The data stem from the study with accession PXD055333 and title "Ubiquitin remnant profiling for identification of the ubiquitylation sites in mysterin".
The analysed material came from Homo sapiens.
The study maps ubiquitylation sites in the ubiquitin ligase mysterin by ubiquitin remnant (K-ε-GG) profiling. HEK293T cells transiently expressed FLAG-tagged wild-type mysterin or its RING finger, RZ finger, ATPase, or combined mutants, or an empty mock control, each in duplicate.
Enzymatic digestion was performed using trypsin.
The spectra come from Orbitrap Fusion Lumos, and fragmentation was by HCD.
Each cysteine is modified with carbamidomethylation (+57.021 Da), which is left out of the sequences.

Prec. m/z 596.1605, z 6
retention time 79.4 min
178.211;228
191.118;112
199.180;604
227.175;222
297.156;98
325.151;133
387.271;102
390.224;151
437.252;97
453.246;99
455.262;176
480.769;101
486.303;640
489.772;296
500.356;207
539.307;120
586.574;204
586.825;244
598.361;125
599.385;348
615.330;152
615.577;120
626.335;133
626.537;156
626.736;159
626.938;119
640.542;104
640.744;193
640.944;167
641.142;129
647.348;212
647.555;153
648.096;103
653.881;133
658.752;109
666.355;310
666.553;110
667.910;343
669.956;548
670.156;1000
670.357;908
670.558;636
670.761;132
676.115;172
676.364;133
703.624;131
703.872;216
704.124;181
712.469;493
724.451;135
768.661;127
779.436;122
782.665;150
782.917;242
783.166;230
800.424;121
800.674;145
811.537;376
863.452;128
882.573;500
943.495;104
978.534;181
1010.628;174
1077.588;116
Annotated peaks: a2 (199.180); b2 (227.175); y4 (500.356); b10^2+ (615.330); y11-17^2+ (653.881); y10^2+ (598.361); y24^3+ (943.495); y3 (387.271)
Proposed peptides:
1) LIFAGK[+114.0429]QLEDGRTLSDYNIQKESTLHLVLR | weak
Neutral mass: 3570.919 Da